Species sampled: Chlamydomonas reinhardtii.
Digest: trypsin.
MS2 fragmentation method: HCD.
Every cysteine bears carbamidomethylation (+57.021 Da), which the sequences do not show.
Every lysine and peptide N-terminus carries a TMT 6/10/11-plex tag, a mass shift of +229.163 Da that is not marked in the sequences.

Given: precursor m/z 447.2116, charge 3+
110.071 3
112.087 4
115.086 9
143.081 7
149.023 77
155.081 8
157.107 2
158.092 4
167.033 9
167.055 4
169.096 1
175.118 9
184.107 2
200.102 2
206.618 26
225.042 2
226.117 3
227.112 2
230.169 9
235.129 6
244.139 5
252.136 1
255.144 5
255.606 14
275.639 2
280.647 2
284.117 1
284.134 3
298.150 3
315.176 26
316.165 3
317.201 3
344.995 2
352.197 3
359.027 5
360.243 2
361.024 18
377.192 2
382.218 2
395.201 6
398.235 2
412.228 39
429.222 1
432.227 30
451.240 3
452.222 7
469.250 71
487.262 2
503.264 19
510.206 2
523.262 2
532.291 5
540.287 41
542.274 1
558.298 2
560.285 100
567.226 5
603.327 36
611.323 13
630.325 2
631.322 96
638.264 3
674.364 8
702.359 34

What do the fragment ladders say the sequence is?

Precursor at m/z 447.2116 and 3+, hence neutral mass 1338.613 Da.

y ladder as read from the C-terminus, with water plus a proton (19.018) as the base:
y1 175.118: +156.100 = R
y 510.206: +335.088 = a gap that this step does not resolve
y 567.226: +57.020 = G
y 638.264: +71.038 = A
Step from the last y ion to MH+: 701.36 = a gap that this step does not resolve

Reading the b ions from the N-terminus, with a proton (1.007) as the start:
b1 317.201: +316.194 = S with the terminal +229.16
b2 432.227: +115.026 = D
b3 503.264: +71.037 = A
b4 560.285: +57.021 = G
b5 631.322: +71.037 = A
b6 702.359: +71.037 = A

These singly charged ions give only part of the sequence: SDAGAAAG[335.088]R.

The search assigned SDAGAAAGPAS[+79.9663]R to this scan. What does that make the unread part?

335.088 Da is PAS[+79.9663], whose residues add up to 335.088.
Calculated mass 1338.613 Da; observed 1338.613 Da.

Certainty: 99%
Labelled peaks: 560.285 = b4; 631.322 = b5; 469.250 = y5-H3PO4; 540.287 = y6-H3PO4; 412.228 = y4-H3PO4; 603.327 = a5; 702.359 = b6; 432.227 = b2; 315.176 = y3-H3PO4; 206.618 = y4-H3PO4 2+; 503.264 = b3; 255.606 = y4 2+; 611.323 = y7-H3PO4; 115.086 = internal AA-CO; 230.169 = tag ion; 175.118 = y1; 155.081 = internal GP; 674.364 = a6; 143.081 = internal AA; 235.129 = y5-H3PO4 2+; 244.139 = y2-H3PO4; 532.291 = a4; 567.226 = y5; 158.092 = y1-NH3; 112.087 = imm R-NH3; 317.201 = b1; 226.117 = internal AGP; 638.264 = y6; 510.206 = y4; 157.107 = y1-H2O; 200.102 = internal AGA; 542.274 = b4-H2O; 284.117 = y5 2+; 169.096 = internal PA